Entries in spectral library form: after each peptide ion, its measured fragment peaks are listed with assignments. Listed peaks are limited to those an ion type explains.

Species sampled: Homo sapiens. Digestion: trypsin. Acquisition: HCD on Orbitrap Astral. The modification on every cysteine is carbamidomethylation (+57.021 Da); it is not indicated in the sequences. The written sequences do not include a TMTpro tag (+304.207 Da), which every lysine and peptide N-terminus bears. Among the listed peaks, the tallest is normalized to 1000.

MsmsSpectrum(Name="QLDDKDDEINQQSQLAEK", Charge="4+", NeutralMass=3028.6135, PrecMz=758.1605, mz=[216.097, 231.061, 243.108, 245.076, 257.125, 305.214, 344.156, 360.104, 371.165, 433.271, 451.319, 562.353, 580.363, 604.857, 651.399, 661.380, 662.370, 719.885, 764.481, 775.408, 776.407, 784.405, 831.945, 840.946, 892.543, 897.970, 962.000, 979.579, 1026.029, 1069.546, 1133.571], relInt=[109, 34, 113, 53, 41, 76, 34, 37, 37, 159, 397, 78, 371, 176, 677, 75, 167, 363, 229, 79, 85, 1000, 36, 513, 37, 414, 167, 125, 129, 36, 34], annotation=["internal QS", "internal DD", "internal NQ", "internal DE", "internal QQ", "cleaved tag", "internal QQS", "internal DDE", "internal NQQ", "b1", "y1", "y2-H2O", "y2", "b5++", "y3", "b3", "b6++", "b7++", "y4", "b8-H2O++", "b4", "b8++", "b9-H2O++", "b9++", "y5", "b10++", "b11++", "y6", "b12++", "b13++", "b14++"])
Certainty: 0.99